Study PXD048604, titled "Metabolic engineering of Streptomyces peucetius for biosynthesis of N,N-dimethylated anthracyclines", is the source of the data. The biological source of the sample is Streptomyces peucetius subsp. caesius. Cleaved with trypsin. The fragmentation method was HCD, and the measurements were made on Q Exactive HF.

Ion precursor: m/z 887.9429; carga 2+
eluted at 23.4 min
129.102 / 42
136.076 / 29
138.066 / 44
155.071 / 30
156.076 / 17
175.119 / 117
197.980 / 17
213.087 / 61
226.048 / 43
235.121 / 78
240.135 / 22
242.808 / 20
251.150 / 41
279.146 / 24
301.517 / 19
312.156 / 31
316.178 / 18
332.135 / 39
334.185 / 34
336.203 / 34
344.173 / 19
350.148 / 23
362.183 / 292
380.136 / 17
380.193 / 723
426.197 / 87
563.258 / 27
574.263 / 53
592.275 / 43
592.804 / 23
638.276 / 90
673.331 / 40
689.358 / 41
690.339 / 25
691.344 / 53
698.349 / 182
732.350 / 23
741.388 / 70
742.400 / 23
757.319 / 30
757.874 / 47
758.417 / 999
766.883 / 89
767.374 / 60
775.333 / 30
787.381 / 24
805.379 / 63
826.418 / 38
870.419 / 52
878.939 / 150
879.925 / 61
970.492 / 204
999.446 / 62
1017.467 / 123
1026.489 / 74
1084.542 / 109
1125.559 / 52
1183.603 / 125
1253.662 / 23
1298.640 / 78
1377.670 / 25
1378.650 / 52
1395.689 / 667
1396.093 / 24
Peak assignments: 758.42 [y6]; 380.19 [b3]; 1395.69 [y12]; 362.18 [b3-H2O]; 970.49 [y8]; 698.35 [y12^2+]; 878.94 [prec-H2O^2+]; 1183.60 [y10]; 1017.47 [b9]; 175.12 [y1]; 1084.54 [y9]; 638.28 [int PDVNPD]; 766.88 [y13^2+]; 426.20 [int PDVN]; 235.12 [int HP]; 1298.64 [y11]; 741.39 [y6-NH3]; 805.38 [b7]; 999.45 [b9-H2O]; 213.09 [int PD]; 691.34 [b6]; 574.26 [b5-H2O]; 1378.65 [y12-NH3]; 757.87 [y13-H2O^2+]; 592.28 [b5]; 251.15 [int LH]; 673.33 [b6-H2O]; 312.16 [int PDV]; 1377.67 [y12-H2O]; 787.38 [b7-H2O]; 350.15 [int HPD]
Assignment: ELHPDVNPDPKTQER (confident, 99%)
PTMs: none; Calculated monoisotopic mass: 1773.8646 Da; Precursor error: +3.8 ppm; Intensity explained: 82%; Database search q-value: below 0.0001; Precursor neutral mass: 1773.871 Da; Order not fixed by the main ion series: E1-L2, P8-D9, P10-E14